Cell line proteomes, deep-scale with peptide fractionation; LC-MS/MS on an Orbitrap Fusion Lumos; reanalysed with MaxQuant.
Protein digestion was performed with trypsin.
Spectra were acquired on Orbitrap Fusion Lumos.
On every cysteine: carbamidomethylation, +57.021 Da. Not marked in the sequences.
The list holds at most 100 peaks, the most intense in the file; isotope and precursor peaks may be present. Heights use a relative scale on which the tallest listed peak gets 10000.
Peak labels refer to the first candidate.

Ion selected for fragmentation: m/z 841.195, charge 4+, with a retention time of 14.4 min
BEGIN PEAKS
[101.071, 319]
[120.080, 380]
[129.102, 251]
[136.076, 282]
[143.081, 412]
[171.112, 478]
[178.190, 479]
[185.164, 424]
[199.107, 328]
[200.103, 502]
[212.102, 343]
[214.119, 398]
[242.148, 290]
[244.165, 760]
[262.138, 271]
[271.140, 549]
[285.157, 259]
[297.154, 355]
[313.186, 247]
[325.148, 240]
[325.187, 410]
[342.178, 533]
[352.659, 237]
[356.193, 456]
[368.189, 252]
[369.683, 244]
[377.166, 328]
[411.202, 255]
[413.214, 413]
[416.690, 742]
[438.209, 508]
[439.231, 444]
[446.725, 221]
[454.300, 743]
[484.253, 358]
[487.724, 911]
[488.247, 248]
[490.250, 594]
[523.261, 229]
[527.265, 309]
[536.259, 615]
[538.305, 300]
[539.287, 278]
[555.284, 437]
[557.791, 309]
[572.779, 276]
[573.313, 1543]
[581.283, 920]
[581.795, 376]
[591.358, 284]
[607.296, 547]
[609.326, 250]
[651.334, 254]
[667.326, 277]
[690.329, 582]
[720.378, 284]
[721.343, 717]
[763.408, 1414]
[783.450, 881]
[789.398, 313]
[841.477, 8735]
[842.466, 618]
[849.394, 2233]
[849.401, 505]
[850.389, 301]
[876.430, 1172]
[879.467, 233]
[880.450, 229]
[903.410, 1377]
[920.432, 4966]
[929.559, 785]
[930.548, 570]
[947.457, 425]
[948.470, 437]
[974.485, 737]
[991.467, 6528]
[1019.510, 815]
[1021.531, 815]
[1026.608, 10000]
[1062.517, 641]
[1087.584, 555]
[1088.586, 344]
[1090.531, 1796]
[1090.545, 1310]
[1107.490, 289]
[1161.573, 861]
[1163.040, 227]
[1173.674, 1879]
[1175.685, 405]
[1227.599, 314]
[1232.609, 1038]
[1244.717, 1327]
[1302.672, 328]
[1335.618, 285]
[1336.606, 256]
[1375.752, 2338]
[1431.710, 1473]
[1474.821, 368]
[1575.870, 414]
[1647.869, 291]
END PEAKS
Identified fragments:
244.17	y2 +PK
454.30	y4 +PL
591.36	y5 +H
929.56	y9
1026.61	y10 +P
1173.67	y11 +F
1244.72	y12 +A
1375.75	y13 +M
1474.82	y14 +V
1575.87	y15 +T
573.31	y17+++ +AA
143.08	b2 +AA
271.14	b3 +Q
536.26	b5 +HQ
607.30	b6 +A
721.34	b7 +N
849.39	b8 +Q
920.43	b9 +A
991.47	b10 +A
1090.55	b11 +V
1161.57	b12 +A
1232.61	b13 +A
1431.71	b15 +QA
129.10	y1-H2O
352.66	b7-NH3++
416.69	b8-NH3++
903.41	b9-NH3
487.72	b10-NH3++
572.78	b12-NH3++
171.11	internal AV
200.10	internal AQ
214.12	internal AAA
242.15	internal AAV
285.16	internal AAAA
313.19	internal AAVA
342.18	internal FPP
413.21	internal AFPP
101.07	imm. Q
120.08	imm. F
Candidate sequences:
  AAQHQANQAAVAAQAAAAAATVMAFPPGALHPLPK	99%
Chemical formula: C149H237N45O42S
Explained intensity: 58%
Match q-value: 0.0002
Observed mass: 3360.751 Da
Order not fixed by the main ion series: H4-Q5, Q14-A15, P27-L30, P32-L33, P34-K35